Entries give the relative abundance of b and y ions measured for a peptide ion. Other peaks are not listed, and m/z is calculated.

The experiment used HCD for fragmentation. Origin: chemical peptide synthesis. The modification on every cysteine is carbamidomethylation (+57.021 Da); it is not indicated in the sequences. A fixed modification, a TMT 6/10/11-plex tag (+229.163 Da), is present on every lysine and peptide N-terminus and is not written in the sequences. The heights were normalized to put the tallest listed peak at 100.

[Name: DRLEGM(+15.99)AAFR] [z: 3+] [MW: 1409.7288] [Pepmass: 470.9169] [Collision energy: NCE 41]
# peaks
175.119,"87" y1
251.153,"38" b2 2+
307.695,"4" b3 2+
322.187,"17" y2
345.197,"22" b1
372.216,"16" b4 2+
393.224,"36" y3
400.727,"18" b5 2+
464.262,"100" y4
474.245,"13" b6 2+
501.298,"2" b2
509.763,"5" b7 2+
545.282,"2" b8 2+
668.318,"1" y6
800.446,"5" b5
//

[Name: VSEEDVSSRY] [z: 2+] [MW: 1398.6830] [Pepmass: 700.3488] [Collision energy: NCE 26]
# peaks
182.081,"2" y1
329.239,"20" b1
416.271,"3" b2
512.246,"5" y4
545.313,"8" b3
609.812,"37" b9 2+
611.315,"87" y5
674.356,"15" b4
726.342,"13" y6
789.383,"100" b5
855.384,"12" y7
888.451,"21" b6
975.483,"13" b7
984.427,"6" y8
1062.515,"6" b8
1071.459,"38" y9
//

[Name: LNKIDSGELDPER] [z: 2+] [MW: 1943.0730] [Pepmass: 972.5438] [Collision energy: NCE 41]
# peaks
175.119,"34" y1
304.162,"2" y2
343.254,"5" b1
401.214,"100" y3
457.297,"4" b2
629.325,"2" y5
658.385,"3" b8 2+
772.440,"4" b10 2+
814.555,"6" b3
902.421,"8" y8
927.639,"2" b4
1042.666,"7" b5
1315.762,"2" b8
1543.873,"2" b10
//

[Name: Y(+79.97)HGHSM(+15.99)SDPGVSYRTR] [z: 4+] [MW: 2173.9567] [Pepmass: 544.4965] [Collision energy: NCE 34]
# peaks
175.119,"4" y1
305.633,"1" b2 2+
341.685,"1" y5 2+
402.673,"8" b4 2+
446.189,"3" b5 2+
468.257,"100" y8 2+
473.200,"2" b1
503.569,"1" y13 3+
522.576,"1" y14 3+
525.770,"1" y9 2+
569.286,"2" y10 2+
610.259,"3" b2
620.736,"12" b8 2+
667.280,"5" b3
682.363,"1" y5
686.320,"4" y12 2+
697.774,"1" b10 2+
//

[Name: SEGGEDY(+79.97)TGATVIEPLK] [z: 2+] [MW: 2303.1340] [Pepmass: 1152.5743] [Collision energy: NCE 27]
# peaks
317.202,"4" b1
376.276,"27" y1
446.245,"18" b2
586.413,"100" y3
689.330,"8" b5
715.455,"37" y4
804.357,"25" b6
828.539,"19" y5
927.608,"10" y6
1028.655,"7" y7
1047.387,"7" b7
1148.435,"7" b8
1276.493,"8" b10
1476.609,"8" b12
1500.791,"11" y11
1589.693,"18" b13
1718.736,"28" b14
1858.904,"4" y15
//

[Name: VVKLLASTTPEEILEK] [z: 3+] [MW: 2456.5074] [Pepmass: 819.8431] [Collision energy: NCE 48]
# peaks
329.239,"97" b1
376.276,"100" y1
393.286,"91" b3 2+
428.307,"52" b2
449.828,"88" b4 2+
505.318,"56" y2
506.370,"74" b5 2+
541.889,"47" b6 2+
585.405,"30" b7 2+
618.402,"49" y3
635.929,"8" b8 2+
686.452,"3" b9 2+
731.486,"13" y4
785.565,"30" b3
860.529,"8" y5
898.649,"17" b4
989.572,"4" y6
1011.733,"11" b5
1082.770,"7" b6
1086.624,"7" y7
1169.802,"3" b7
//

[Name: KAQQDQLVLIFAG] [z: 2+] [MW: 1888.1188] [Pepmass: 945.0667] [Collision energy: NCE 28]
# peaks
294.145,"4" y3
520.313,"1" y5
579.338,"8" b6 2+
587.428,"1" b1
635.880,"27" b7 2+
685.414,"68" b8 2+
741.956,"100" b9 2+
798.498,"48" b10 2+
872.032,"12" b11 2+
907.551,"6" b12 2+
1029.609,"1" b5
1270.752,"1" b7
1369.820,"2" b8
//

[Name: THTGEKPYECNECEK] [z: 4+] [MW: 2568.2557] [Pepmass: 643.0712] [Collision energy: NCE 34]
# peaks
234.642,"3" b2 2+
285.166,"5" b3 2+
313.677,"3" b4 2+
331.218,"4" b1
333.178,"10" y3 2+
371.554,"16" b6 3+
376.276,"51" y1
378.198,"6" b5 2+
403.905,"7" b7 3+
458.259,"11" b8 3+
468.277,"11" b2
501.273,"25" b9 3+
505.318,"55" y2
554.617,"12" b10 3+
556.827,"100" b6 2+
569.324,"2" b3
592.631,"15" b11 3+
605.353,"1" b7 2+
635.645,"22" b12 3+
665.349,"60" y3
686.885,"14" b8 2+
688.989,"3" b13 3+
729.316,"1" y9 2+
751.406,"32" b9 2+
755.389,"5" b5
794.392,"10" y4
831.422,"10" b10 2+
888.443,"16" b11 2+
907.945,"2" y10 2+
908.435,"6" y5
952.964,"11" b12 2+
1000.977,"1" y12 2+
1068.465,"3" y6
//

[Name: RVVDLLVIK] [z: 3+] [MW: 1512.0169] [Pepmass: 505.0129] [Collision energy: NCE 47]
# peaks
193.639,"13" b1 2+
243.174,"4" b2 2+
292.708,"5" b3 2+
350.221,"100" b4 2+
376.276,"31" y1
386.271,"5" b1
406.763,"8" b5 2+
463.305,"4" b6 2+
489.360,"19" y2
584.408,"2" b3
588.428,"7" y3
699.435,"16" b4
812.519,"5" b5
925.603,"3" b6
//

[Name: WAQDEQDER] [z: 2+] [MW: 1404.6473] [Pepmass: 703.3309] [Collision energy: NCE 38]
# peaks
175.119,"30" y1
304.162,"100" y2
416.250,"20" b1
419.188,"3" y3
487.287,"13" b2
547.247,"7" y4
615.345,"11" b3
676.290,"25" y5
730.372,"26" b4
791.317,"4" y6
859.415,"10" b5
919.375,"2" y7
987.473,"3" b6
990.412,"11" y8
1102.500,"20" b7
1231.543,"5" b8
//

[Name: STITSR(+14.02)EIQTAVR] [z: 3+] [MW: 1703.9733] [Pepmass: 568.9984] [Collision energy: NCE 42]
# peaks
175.119,"100" y1
274.187,"5" y2
317.202,"37" b1
345.224,"11" y3
418.250,"100" b2
445.269,"10" b6 2+
446.272,"24" y4
493.791,"3" y8 2+
509.790,"9" b7 2+
531.334,"95" b3
537.307,"7" y9 2+
566.332,"14" b8 2+
574.331,"36" y5
587.831,"5" y10 2+
630.361,"18" b9 2+
632.382,"56" b4
644.373,"15" y11 2+
680.885,"28" b10 2+
687.415,"21" y6
694.896,"20" y12 2+
716.404,"23" b11 2+
719.414,"19" b5
765.938,"21" b12 2+
816.457,"19" y7
1073.606,"3" y9
//